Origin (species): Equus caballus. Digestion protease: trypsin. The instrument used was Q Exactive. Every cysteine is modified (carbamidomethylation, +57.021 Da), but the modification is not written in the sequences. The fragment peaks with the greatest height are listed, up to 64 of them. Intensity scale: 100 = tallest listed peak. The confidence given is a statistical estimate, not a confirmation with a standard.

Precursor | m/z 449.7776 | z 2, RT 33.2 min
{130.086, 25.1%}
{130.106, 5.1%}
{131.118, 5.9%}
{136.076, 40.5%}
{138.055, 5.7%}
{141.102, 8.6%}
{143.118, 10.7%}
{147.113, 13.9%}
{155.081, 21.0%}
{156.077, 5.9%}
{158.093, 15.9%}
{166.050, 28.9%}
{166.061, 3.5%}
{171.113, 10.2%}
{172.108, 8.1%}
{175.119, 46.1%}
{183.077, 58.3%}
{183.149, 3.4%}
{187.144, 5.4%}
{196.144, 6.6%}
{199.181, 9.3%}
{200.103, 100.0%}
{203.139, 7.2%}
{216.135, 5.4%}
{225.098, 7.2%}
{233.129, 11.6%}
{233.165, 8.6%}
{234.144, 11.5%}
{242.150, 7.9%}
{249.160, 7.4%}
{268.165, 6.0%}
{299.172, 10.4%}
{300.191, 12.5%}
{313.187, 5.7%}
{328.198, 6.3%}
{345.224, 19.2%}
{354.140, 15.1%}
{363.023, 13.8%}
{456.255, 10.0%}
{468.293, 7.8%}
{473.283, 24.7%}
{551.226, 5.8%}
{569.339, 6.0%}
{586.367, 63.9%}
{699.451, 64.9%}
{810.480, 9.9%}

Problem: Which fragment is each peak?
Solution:
- 175.119: y1+ +R
- 345.224: y3+ +GL
- 473.283: y4+ +Q
- 586.367: y5+ +L
- 699.451: y6+ +I
- 200.103: b2+ +AQ
- 313.187: b3+ +I
- 158.093: y1-NH3+
- 328.198: y3-NH3+
- 456.255: y4-NH3+
- 569.339: y5-NH3+
- 810.480: y7-NH3+
- 183.077: b2-NH3+
- 172.108: a2+
- 143.118: internal-GL-CO
- 171.113: internal-GL
- 242.150: internal-QI
- 299.172: internal-LQG

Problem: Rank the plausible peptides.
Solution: AQILQGLR
Match confidence: 99%
Close rivals: none found

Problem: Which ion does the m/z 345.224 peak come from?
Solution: The peak at m/z 345.224 comes from y3+, that is, the last 3 residues (GLR), charge 1+.